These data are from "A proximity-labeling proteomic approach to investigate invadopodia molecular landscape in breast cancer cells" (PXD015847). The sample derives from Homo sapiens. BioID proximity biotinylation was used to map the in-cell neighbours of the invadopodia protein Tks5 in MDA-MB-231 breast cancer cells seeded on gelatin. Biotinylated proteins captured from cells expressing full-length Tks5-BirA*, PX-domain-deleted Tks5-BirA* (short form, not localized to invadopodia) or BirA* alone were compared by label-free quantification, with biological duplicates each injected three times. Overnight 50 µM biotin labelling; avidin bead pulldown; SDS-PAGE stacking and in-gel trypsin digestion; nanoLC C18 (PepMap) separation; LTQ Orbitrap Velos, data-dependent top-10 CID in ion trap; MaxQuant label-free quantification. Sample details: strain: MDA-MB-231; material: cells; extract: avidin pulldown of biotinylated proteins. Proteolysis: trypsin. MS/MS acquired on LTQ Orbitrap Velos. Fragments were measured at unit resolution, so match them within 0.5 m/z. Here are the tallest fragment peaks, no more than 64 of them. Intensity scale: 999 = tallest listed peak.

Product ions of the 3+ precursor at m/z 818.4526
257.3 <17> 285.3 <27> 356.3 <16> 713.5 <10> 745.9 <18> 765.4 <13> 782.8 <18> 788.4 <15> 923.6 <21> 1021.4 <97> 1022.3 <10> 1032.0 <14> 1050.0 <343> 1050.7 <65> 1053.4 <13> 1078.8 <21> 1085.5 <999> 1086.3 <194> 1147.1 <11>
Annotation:
1021.4	y18++
1050.0	y19++ +G
1085.5	y20++ +A
285.3	b2 +(cam)-NL
356.3	b3 +A
Top candidate: (cam)-NLAGPVEIIGNIM(ox)EISNLLNKK
Estimated confidence: speculative
Measured neutral mass: 2452.336 Da